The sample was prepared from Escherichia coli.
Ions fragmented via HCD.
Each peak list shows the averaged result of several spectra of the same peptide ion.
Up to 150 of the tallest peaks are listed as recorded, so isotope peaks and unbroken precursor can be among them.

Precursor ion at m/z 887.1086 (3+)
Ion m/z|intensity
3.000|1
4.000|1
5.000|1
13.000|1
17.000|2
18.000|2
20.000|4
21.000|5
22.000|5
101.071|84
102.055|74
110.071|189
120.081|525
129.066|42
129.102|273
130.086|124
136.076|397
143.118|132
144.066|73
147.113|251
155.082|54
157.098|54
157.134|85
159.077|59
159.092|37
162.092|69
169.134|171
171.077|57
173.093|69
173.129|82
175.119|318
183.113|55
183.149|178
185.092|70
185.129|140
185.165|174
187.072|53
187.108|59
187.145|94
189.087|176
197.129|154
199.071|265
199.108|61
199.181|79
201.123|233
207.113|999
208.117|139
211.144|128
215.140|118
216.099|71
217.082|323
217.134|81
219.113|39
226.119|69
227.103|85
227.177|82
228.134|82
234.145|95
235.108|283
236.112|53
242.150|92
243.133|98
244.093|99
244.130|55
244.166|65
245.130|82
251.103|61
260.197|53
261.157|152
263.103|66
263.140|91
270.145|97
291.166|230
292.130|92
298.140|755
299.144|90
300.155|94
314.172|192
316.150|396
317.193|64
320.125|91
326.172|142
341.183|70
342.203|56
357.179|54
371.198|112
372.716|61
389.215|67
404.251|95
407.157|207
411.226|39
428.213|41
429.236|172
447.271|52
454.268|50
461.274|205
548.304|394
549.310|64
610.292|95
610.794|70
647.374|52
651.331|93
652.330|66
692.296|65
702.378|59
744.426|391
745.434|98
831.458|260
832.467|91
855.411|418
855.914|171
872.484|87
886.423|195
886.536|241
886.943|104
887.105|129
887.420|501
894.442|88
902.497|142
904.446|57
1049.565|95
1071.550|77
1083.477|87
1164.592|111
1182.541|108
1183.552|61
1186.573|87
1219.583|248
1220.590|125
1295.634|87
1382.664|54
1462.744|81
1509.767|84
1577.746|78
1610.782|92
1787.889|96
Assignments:
y_1 +K 147.113
y_2 +S 234.145
y_3 +G 291.166
y_4 +L 404.251
y_5 +G 461.274
y_6 +S 548.304
y_7 +V 647.374
y_8 +P 744.426
y_8 2+ 372.716
y_9 +S 831.458
y_10 +A 902.497
y_11 +F 1049.565
y_12 +D 1164.592
y_15 +D[+21.9819]YL 1577.746
y_17 +PI 1787.889
y_17 2+ 894.442
b_2 +DT 217.082
b_3 +V 316.150
b_4 +L 429.236
b_11 1219.583
y_1-H2O 129.102
y_1-NH3 130.086
b_2-H2O 199.071
b_3-H2O 298.140
b_4-H2O 411.226
b_8-NH3 855.411
a_2 189.087
precursor 3+ 887.105
internal SP-CO 157.098
internal AS 159.077
internal PV-CO 169.134
internal TV-CO 173.129
internal TV-H2O 183.113
internal PI-CO 183.149
internal SP 185.092
internal VS 187.108
internal PV 197.129
internal TP 199.108
internal TV 201.123
internal PI 211.144
internal NT 216.099
internal FA 219.113
internal VSG-H2O 226.119
internal GLG 228.134
internal DF-CO 235.108
internal EN 244.093
internal VSG 244.130
internal ID[+21.9819] 251.103
internal DF 263.103
internal PVSG 341.183
internal LVE 342.203
internal SPVS 371.198
internal PVSGL 454.268
immonium E 102.055
immonium F 120.081
immonium Y 136.076
internal DF-CO iso1 236.112
b_3-H2O iso1 299.144
y_6 iso1 549.310
y_8 iso1 745.434
y_9 iso1 832.467
b_11 iso1 1220.590
Peptide: DTVLVENTPIDYLDFASPVSGLGSK with a sodium ion in place of a proton (+21.982 Da) (unlocalised)
ID confidence: secure
From protein: 3-octaprenyl-4-hydroxybenzoate carboxy-lyase (ubiD, P0AAB4)
Protein's organism: Escherichia coli